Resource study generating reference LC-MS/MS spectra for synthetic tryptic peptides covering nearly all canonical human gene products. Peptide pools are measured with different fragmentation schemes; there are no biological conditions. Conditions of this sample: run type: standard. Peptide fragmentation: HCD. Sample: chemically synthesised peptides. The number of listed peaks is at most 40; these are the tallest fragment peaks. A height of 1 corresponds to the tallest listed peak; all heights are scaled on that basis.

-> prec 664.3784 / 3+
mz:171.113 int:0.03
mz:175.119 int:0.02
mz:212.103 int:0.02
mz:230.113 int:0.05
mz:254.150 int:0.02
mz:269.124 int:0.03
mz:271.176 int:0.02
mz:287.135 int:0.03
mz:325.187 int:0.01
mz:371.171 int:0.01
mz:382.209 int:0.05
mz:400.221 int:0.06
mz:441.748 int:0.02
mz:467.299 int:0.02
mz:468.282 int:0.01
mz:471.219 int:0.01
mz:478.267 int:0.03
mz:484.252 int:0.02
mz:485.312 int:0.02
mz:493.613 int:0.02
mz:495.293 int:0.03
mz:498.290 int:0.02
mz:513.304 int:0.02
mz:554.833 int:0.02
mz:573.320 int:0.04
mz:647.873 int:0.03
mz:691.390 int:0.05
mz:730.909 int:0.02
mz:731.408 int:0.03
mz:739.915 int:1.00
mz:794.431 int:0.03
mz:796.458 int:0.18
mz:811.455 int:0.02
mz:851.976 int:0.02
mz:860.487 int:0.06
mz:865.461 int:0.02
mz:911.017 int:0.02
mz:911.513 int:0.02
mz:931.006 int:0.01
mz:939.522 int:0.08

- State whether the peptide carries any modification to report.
  Nope.

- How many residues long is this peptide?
  Residue count: 18.

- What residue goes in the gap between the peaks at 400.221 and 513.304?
  The two peaks differ by 113.083; this matches leucine or isoleucine (L/I), residue mass 113.084.

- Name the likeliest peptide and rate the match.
  1. LGTQLPSWLLAPASRPQR, probability 99%

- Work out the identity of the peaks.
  {"171.113": "b2", "175.119": "y1", "212.103": "int(TQ-H2O)", "230.113": "int(TQ)", "254.150": "b3-H2O", "269.124": "int(GTQ-H2O)", "287.135": "int(GTQ)", "371.171": "int(PSW)", "382.209": "b4-H2O", "400.221": "b4", "441.748": "y8++", "485.312": "a5", "495.293": "b5-H2O", "498.290": "y9++", "513.304": "b5", "554.833": "y10++", "647.873": "y11++", "691.390": "y12++", "730.909": "y13-H2O++", "731.408": "y13-NH3++", "739.915": "y13++", "794.431": "y7-NH3", "796.458": "b15++", "811.455": "y7", "851.976": "y15-NH3++", "860.487": "y15++", "865.461": "b8-H2O", "911.017": "y16++", "911.513": "y16++ isotope", "931.006": "y17-NH3++", "939.522": "y17++"}

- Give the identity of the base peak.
  m/z: 739.915 | Ion: y13++ | Description: the last 13 residues (PSWLLAPASRPQR), charge 2+

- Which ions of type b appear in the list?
  b2, b4, b5 and b15.

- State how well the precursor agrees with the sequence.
  The mass error is +1.1 ppm, as the calculated m/z is 664.3777.

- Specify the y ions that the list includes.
  y1, y7, y8, y9, y10, y11, y12, y13, y15, y16 and y17.